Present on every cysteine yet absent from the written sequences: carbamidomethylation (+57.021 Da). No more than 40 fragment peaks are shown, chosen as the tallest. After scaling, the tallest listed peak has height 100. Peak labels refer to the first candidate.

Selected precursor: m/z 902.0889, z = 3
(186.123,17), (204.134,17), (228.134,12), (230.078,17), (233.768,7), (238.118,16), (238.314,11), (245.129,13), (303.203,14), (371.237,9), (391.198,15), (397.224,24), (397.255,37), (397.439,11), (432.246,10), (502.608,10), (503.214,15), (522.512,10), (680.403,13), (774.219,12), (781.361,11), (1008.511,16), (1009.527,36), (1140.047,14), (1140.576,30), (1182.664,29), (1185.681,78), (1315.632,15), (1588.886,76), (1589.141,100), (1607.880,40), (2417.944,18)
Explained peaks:
204.134: y(2)
303.203: y(3)
432.246: y(4)
1008.511: y(9)
186.123: y(2)-H2O
Top hit: EMGITDAPFTGSLNDFLNDAYEVGK
How sure: about even
Measured neutral mass: 2703.245 Da

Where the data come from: Sample from Schistosoma mansoni. Proteins were cut into peptides with trypsin.